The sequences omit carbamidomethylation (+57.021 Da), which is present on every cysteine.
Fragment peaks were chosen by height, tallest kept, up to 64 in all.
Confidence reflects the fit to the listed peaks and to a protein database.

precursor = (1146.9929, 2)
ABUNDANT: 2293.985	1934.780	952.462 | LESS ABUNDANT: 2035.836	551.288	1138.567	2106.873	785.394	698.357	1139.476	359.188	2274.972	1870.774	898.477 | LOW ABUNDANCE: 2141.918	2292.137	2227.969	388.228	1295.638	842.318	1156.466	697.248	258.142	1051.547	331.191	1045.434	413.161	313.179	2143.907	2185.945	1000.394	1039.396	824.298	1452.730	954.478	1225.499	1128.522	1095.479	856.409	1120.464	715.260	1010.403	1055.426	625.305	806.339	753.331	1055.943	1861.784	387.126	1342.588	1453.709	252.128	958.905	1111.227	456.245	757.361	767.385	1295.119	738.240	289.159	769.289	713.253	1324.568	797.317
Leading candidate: SVATPEGECSM[Oxidation]DDLSFYVNR, probability 99%
Molecular formula: C95H145N25O37S2; Intensity explained: 43%; Bond coverage: 11 of 19; Protein: A-kinase anchor protein 4 (Akap4, Q60662); Taxon: Mus musculus; Precursor neutral mass: 2291.971 Da
Fragment assignments: b3 = 258.142 | y2 = 289.159 | b4 = 359.188 | y3 = 388.228 | internal-PEGE = 413.161 | b5 = 456.245 | y4 = 551.288 | y5 = 698.357 | b8-H2O = 753.331 | y6-H2O = 767.385 | y6 = 785.394 | y7 = 898.477 | y16-H2O(2+) = 958.905 | b10-H2O = 1000.394 | y18-NH3(2+) = 1045.434 | y9 = 1128.522 | y16-CH4SO = 1870.774 | y16 = 1934.780 | y17 = 2035.836 | y18 = 2106.873 | y19-CH4SO = 2141.918

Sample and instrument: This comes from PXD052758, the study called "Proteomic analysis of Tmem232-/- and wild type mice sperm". The origin of the sample is Mus musculus. Experimental condition: material: sperm from caudal epididymis; time: 8 weeks old; multiplexed genotypes: Tmem232 knockout and wild type. Cleaved with trypsin. The spectra were recorded on timsTOF Pro. Peaks come from MaxQuant's processed lists, in which most multiply charged fragments are given as 1+.